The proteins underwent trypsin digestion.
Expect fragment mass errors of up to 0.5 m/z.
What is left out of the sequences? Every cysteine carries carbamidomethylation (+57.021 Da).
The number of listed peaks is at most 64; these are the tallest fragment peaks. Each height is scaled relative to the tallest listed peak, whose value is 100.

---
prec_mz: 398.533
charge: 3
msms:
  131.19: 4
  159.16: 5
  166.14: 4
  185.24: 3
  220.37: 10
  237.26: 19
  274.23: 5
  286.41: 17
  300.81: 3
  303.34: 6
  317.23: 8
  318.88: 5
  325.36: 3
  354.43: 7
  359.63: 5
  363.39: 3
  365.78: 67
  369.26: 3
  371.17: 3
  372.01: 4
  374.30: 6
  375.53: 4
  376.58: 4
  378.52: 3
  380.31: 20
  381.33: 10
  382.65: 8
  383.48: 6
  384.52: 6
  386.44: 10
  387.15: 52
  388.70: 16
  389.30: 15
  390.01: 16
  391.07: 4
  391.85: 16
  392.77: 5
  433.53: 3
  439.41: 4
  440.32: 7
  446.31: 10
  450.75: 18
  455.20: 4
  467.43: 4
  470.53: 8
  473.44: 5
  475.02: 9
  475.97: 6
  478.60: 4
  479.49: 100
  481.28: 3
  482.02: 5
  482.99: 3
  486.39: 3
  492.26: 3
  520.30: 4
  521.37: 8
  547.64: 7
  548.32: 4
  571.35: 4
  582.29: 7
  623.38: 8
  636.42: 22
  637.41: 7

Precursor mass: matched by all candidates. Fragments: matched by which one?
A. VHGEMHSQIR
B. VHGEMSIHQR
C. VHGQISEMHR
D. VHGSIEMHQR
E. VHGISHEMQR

D
b and y ion matches: 6 for A, 9 for B, 7 for C, 12 for D and 7 for E.

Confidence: 99%
Peak labels: y3 440.32, y4 571.35, y7^2+ 450.75, y8^2+ 479.49, y9^3+ 365.78, b2 237.26, b6 623.38, b8^2+ 446.31, y8-18^2+ 470.53